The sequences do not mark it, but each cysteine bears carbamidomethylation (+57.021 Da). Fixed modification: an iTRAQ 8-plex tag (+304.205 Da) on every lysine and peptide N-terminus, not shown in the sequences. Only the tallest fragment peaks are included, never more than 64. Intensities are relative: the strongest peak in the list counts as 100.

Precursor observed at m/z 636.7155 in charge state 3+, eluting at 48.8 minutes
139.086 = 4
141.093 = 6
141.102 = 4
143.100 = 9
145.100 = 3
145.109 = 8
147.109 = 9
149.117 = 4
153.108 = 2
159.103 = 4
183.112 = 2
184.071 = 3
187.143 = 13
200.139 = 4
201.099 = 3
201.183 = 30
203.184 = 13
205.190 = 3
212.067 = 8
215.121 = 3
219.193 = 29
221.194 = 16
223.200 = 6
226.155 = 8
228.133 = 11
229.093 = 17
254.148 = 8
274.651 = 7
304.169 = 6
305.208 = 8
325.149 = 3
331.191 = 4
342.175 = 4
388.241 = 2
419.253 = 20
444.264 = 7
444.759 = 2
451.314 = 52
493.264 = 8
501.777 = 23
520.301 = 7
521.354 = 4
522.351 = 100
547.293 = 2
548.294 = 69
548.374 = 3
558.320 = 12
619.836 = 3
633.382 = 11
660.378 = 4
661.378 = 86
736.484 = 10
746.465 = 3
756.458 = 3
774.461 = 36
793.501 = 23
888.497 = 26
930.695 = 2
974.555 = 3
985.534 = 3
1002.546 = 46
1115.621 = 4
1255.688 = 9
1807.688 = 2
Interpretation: NELINNLGTIAK (prob. 99%)
Mods: only the fixed ones
Calculated mass: 1907.1301 Da
Mass error: -2.9 ppm
Matched intensity: 65%
Bond coverage: 10 of 11
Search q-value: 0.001
Precursor neutral mass: 1907.125 Da
Order taken from the database: T9-I10
Fragment annotation:
200.139 internal IN-28
228.133 internal IN
229.093 internal NN
305.208 whole tag
342.175 internal INN
419.253 b(1)
451.314 y(1)
520.301 a(2)
522.351 y(2)
548.294 b(2)
633.382 a(3)
661.378 b(3)
736.484 y(4)
746.465 a(4)
774.461 b(4)
793.501 y(5)
888.497 b(5)
974.555 a(6)
1002.546 b(6)
1115.621 b(7)
1255.688 b(9)-18

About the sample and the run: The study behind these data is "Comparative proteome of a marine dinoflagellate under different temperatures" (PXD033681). The sample was sourced from Prorocentrum donghaiense. The sample: material: cells; medium: K medium in filtered seawater (30 psu); itraq mix: 19, 22, 25 and 28 °C, two biological replicates each. Cleaved with trypsin. Measured on Q Exactive (HCD).